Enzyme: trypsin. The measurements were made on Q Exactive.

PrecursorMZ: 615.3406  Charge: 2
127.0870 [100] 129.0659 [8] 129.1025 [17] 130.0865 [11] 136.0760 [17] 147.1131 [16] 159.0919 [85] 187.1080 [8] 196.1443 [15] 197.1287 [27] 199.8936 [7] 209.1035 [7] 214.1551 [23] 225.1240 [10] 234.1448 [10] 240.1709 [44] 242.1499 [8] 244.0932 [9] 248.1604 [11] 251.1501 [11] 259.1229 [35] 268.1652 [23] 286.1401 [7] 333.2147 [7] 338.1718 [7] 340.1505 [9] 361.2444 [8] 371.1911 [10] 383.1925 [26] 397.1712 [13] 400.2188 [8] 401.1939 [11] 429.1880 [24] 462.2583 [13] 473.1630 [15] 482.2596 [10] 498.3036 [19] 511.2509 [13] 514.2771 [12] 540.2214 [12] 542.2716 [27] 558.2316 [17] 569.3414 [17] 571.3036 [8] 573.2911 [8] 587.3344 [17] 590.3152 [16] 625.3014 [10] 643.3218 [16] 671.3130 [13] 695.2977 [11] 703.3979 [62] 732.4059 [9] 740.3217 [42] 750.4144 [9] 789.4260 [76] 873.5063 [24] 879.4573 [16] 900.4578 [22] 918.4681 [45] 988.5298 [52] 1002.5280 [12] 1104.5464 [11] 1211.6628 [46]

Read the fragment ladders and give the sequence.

The neutral mass calculated from the precursor m/z 615.3406 and charge 2+ is 1228.667 Da.

The y-ion series, read from the C-terminus, with a start of 19.018 (water plus a proton):
y1 147.1131: +128.0953 = K
y2 234.1448: +87.0317 = S
y3 333.2147: +99.0699 = V
y4 462.2583: +129.0436 = E
y5 590.3152: +128.0569 = Q
y6 703.3979: +113.0827 = L/I
y8 873.5063: +170.1084 = a gap that fits A + V, or G + L/I (order open)
y9 988.5298: +115.0235 = D
Step from the final y ion to the whole peptide (MH+): 241.14 = a gap that fits L/I + Q (order open)

Combined: [gap 241.14]D[gap 170.1084]LQEVSK. These steps give only the mass of each gap. L stands for leucine or isoleucine, which have the same mass.

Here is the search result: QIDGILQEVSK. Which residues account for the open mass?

QI accounts for the 241.14 gap (calc. 241.143).
GI accounts for the 170.1084 gap (calc. 170.106).
The whole peptide comes to 1228.666 Da, against 1228.667 measured.

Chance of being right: 99%
Identified fragments:
y1-H2O	129.1025
y1-NH3	130.0865
y1	147.1131
a2	214.1551
b2-NH3	225.1240
y2	234.1448
b2	242.1499
internal IDG	286.1401
y3	333.2147
b3-NH3	340.1505
internal LQE	371.1911
b4-NH3	397.1712
y4	462.2583
y5-NH3	573.2911
y5	590.3152
y6	703.3979
b7-H2O	750.4144
y8	873.5063
b8-H2O	879.4573
y9	988.5298